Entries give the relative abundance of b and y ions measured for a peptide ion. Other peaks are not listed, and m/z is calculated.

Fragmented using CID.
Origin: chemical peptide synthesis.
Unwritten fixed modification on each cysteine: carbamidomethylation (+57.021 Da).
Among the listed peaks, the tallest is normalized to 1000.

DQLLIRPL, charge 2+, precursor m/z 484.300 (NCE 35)
	229.155 [356] [y2+]
	244.093 [474] [b2+]
	306.216 [1] [y5++]
	357.177 [504] [b3+]
	362.758 [7] [y6++]
	370.227 [21] [b6++]
	385.256 [541] [y3+]
	418.753 [26] [b7++]
	426.787 [25] [y7++]
	470.261 [598] [b4+]
	498.340 [1000] [y4+]
	583.345 [345] [b5+]
	611.424 [632] [y5+]
	724.508 [532] [y6+]
	739.446 [478] [b6+]
	836.499 [2] [b7+]

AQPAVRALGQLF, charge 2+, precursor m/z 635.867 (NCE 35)
	200.103 [58] [b2+]
	279.170 [71] [y2+]
	297.156 [2] [b3+]
	312.185 [1] [b6++]
	347.703 [1] [b7++]
	368.193 [9] [b4+]
	404.245 [1] [b8++]
	407.229 [10] [y3+]
	432.756 [3] [b9++]
	452.274 [3] [y8++]
	464.250 [73] [y4+]
	467.261 [29] [b5+]
	487.793 [3] [y9++]
	496.785 [109] [b10++]
	536.319 [1000] [y10++]
	553.327 [425] [b11++]
	577.334 [21] [y5+]
	600.348 [3] [y11++]
	623.362 [21] [b6+]
	648.372 [11] [y6+]
	694.399 [31] [b7+]
	804.473 [54] [y7+]
	807.484 [212] [b8+]
	864.505 [28] [b9+]
	903.541 [21] [y8+]
	974.578 [8] [y9+]
	992.564 [79] [b10+]
	1071.631 [343] [y10+]
	1105.648 [8] [b11+]

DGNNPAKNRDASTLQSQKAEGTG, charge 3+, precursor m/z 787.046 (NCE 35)
	234.108 [5] [y3+]
	281.645 [15] [y6++]
	287.099 [25] [b3+]
	349.167 [11] [b7++]
	363.151 [29] [y4+]
	401.142 [92] [b4+]
	434.188 [46] [y5+]
	484.239 [128] [b9++]
	498.194 [16] [b5+]
	541.752 [506] [b10++]
	560.286 [58] [y11++]
	562.283 [158] [y6+]
	569.231 [52] [b6+]
	577.271 [107] [b11++]
	620.787 [87] [b12++]
	639.320 [24] [y13++]
	671.311 [227] [b13++]
	690.342 [128] [y7+]
	696.834 [32] [y14++]
	697.326 [94] [b7+]
	727.853 [358] [b14++]
	774.884 [489] [y15++]
	777.374 [325] [y8+]
	791.882 [226] [b15++]
	811.369 [14] [b8+]
	831.906 [203] [y16++]
	835.398 [105] [b16++]
	895.953 [117] [y17++]
	899.427 [665] [b17++]
	905.432 [233] [y9+]
	931.472 [92] [y18++]
	963.475 [584] [b18++]
	967.470 [28] [b9+]
	979.998 [1000] [y19++]
	998.993 [296] [b19++]
	1018.516 [115] [y10+]
	1037.020 [127] [y20++]
	1063.515 [286] [b20++]
	1082.497 [43] [b10+]
	1094.041 [13] [y21++]
	1119.564 [83] [y11+]
	1122.552 [4] [y22++]
	1142.549 [1] [b22++]
	1153.534 [33] [b11+]
	1206.596 [67] [y12+]
	1240.567 [22] [b12+]
	1277.633 [169] [y13+]
	1341.614 [6] [b13+]
	1392.660 [17] [y14+]
	1454.698 [25] [b14+]
	1548.761 [5] [y15+]
	1582.757 [14] [b15+]
	1669.789 [2] [b16+]
	1797.847 [1] [b17+]

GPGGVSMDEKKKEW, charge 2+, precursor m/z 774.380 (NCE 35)
	334.140 [17] [y2+]
	462.235 [261] [y3+]
	543.766 [175] [b11++]
	586.265 [37] [b7+]
	590.330 [266] [y4+]
	607.814 [835] [b12++]
	640.321 [338] [y10++]
	668.832 [28] [y11++]
	672.335 [1000] [b13++]
	697.343 [15] [y12++]
	701.292 [354] [b8+]
	718.425 [258] [y5+]
	830.335 [183] [b9+]
	847.467 [409] [y6+]
	958.430 [172] [b10+]
	962.494 [87] [y7+]
	1086.525 [315] [b11+]
	1093.535 [32] [y8+]
	1214.620 [182] [b12+]

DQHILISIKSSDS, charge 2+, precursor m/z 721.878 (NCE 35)
	221.077 [8] [y2+]
	244.093 [13] [b2+]
	308.109 [9] [y3+]
	362.180 [19] [y7++]
	381.152 [159] [b3+]
	395.141 [26] [y4+]
	404.222 [10] [b7++]
	475.264 [29] [y9++]
	494.236 [186] [b4+]
	523.236 [130] [y5+]
	568.327 [30] [b10++]
	600.335 [151] [y11++]
	607.320 [248] [b5+]
	611.843 [81] [b11++]
	636.320 [72] [y6+]
	664.364 [107] [y12++]
	669.357 [1000] [b12++]
	723.352 [7] [y7+]
	807.436 [36] [b7+]
	836.436 [149] [y8+]
	920.520 [44] [b8+]
	949.520 [245] [y9+]
	1048.615 [21] [b9+]
	1062.604 [85] [y10+]
	1135.647 [5] [b10+]
	1199.663 [21] [y11+]
	1222.679 [15] [b11+]
	1337.706 [2] [b12+]

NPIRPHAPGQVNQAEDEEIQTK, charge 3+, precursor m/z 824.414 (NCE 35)
	245.155 [5] [y4++]
	248.160 [20] [y2+]
	325.187 [25] [b3+]
	358.204 [54] [b6++]
	374.198 [9] [y6++]
	376.219 [51] [y3+]
	393.722 [18] [b7++]
	442.248 [13] [b8++]
	470.759 [48] [b9++]
	481.288 [189] [b4+]
	489.303 [111] [y4+]
	496.233 [31] [y8++]
	531.751 [3] [y9++]
	534.789 [229] [b10++]
	578.341 [13] [b5+]
	584.323 [290] [b11++]
	595.780 [5] [y10++]
	618.346 [85] [y5+]
	641.344 [190] [b12++]
	652.802 [23] [y11++]
	702.336 [14] [y12++]
	705.373 [503] [b13++]
	715.400 [267] [b6+]
	740.892 [383] [b14++]
	747.388 [156] [y6+]
	766.365 [22] [y13++]
	786.437 [1000] [b7+]
	794.876 [18] [y14++]
	862.415 [305] [y7+]
	862.927 [305] [b16++]
	940.511 [32] [b9+]
	947.451 [5] [y17++]
	991.969 [469] [b18++]
	1062.495 [428] [y9+]
	1068.570 [84] [b10+]
	1130.569 [46] [y20++]
	1167.638 [64] [b11+]
	1179.096 [8] [y21++]
	1190.554 [67] [y10+]
	1281.681 [15] [b12+]
	1304.596 [278] [y11+]
	1403.665 [64] [y12+]
	1531.724 [4] [y13+]
	1588.745 [3] [y14+]
	1685.798 [17] [y15+]
	1893.894 [5] [y17+]

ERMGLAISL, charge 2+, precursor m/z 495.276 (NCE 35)
	219.134 [756] [y2+]
	286.151 [22] [b2+]
	332.218 [112] [y3+]
	386.213 [85] [b7++]
	403.255 [80] [y4+]
	417.191 [19] [b3+]
	429.729 [839] [b8++]
	430.755 [26] [y8++]
	474.213 [28] [b4+]
	516.339 [3] [y5+]
	573.361 [9] [y6+]
	587.297 [108] [b5+]
	658.334 [164] [b6+]
	704.401 [42] [y7+]
	771.418 [1000] [b7+]
	858.450 [199] [b8+]
	860.502 [5] [y8+]

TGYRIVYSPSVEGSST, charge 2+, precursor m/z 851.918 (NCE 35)
	294.130 [4] [y3+]
	322.140 [9] [b3+]
	351.151 [14] [y4+]
	478.241 [116] [b4+]
	480.194 [141] [y5+]
	519.274 [2] [b9++]
	562.790 [7] [b10++]
	579.262 [49] [y6+]
	591.325 [135] [b5+]
	612.325 [16] [b11++]
	666.294 [27] [y7+]
	676.846 [114] [b12++]
	690.393 [673] [b6+]
	691.352 [174] [y13++]
	705.357 [136] [b13++]
	748.873 [379] [b14++]
	763.347 [798] [y8+]
	772.883 [25] [y14++]
	792.389 [234] [b15++]
	801.394 [14] [y15++]
	853.457 [45] [b7+]
	940.489 [1000] [b8+]
	1013.442 [396] [y10+]
	1037.542 [11] [b9+]
	1112.511 [91] [y11+]
	1124.573 [85] [b10+]
	1223.642 [536] [b11+]
	1225.595 [58] [y12+]
	1352.684 [252] [b12+]
	1381.696 [15] [y13+]
	1409.706 [56] [b13+]
	1496.738 [52] [b14+]
	1544.759 [1] [y14+]
	1583.770 [1] [b15+]